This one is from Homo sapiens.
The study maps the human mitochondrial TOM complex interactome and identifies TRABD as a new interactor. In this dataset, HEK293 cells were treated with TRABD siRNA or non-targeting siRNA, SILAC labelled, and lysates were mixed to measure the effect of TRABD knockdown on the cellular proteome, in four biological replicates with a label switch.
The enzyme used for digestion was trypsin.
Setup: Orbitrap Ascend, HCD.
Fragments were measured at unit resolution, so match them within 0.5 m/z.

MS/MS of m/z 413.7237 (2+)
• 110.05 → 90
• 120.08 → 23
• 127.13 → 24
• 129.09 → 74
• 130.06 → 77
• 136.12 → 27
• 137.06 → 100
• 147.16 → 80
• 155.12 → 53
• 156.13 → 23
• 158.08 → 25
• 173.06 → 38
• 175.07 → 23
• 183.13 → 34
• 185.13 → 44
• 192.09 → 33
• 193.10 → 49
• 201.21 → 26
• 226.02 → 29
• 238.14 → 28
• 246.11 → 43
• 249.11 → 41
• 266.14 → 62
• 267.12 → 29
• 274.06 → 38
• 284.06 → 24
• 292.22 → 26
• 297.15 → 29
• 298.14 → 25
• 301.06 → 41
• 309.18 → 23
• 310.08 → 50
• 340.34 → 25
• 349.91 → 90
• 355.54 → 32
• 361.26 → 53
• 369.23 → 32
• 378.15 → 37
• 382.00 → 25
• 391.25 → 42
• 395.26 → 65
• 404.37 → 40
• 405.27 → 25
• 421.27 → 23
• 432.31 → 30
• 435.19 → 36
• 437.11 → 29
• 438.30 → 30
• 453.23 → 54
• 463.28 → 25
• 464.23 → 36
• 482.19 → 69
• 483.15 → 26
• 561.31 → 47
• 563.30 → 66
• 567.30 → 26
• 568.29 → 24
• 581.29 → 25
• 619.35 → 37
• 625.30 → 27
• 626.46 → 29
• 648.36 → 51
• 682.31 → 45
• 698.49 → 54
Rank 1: (cam)-AHESVVK - 55%; or AH(cam)ESVVK - 35%
The fragments leave the site open.
Source protein: Cytochrome c oxidase subunit 4 isoform 1, mitochondrial (COX4I1, P13073) | Precursor neutral mass: 825.433 Da
Ion assignments (first sequence):
H immonium 110.05
y6(2+) 349.91
y1 147.16
b1 129.09
b4 482.19
b3 395.26
b2 266.14
y6 698.49
y5 561.31
y2 246.11
y4 432.31
a2 238.14
b4 13C 483.15
b5 581.29